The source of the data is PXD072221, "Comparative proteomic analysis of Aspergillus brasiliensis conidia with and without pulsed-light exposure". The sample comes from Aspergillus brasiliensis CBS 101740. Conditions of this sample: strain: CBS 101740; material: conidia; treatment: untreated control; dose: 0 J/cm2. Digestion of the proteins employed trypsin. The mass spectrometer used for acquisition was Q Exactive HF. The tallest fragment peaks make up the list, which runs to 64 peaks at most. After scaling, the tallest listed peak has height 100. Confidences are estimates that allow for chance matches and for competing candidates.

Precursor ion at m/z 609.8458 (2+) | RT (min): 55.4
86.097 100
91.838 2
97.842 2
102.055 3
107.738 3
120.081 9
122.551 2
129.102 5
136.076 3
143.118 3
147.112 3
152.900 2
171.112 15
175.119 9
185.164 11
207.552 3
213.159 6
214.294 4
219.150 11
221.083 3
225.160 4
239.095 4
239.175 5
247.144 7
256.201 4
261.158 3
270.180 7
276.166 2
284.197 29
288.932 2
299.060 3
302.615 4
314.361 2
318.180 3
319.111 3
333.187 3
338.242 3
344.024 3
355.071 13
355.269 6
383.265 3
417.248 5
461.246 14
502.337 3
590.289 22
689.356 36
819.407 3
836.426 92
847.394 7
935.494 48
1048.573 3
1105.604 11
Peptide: LGIVFVEQGTR
Probability: 99%
Calculated monoisotopic mass: 1217.6768 Da
Precursor error: +0.2 ppm
Share of listed intensity explained: 82%
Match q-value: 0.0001
Source protein: MGS-like domain-containing protein (ASPBRDRAFT_44222, A0A1L9UI06)
Location: 581-591
Protein's organism: Aspergillus brasiliensis
Neutral mass: 1217.677 Da
Residues the ladder does not order: none
Assignments:
  86.10 imm L/I
  102.06 imm E
  120.08 imm F
  143.12 a2
  171.11 b2
  175.12 y1
  185.16 internal IV-CO
  213.16 internal IV
  219.15 internal VF-CO
  247.14 internal VF
  256.20 a3
  270.18 internal GIV
  276.17 y2
  284.20 b3
  333.19 y3
  355.27 a4
  383.27 b4
  417.25 internal GIVF
  461.25 y4
  590.29 y5
  689.36 y6
  836.43 y7
  935.49 y8
  1048.57 y9
  1105.60 y10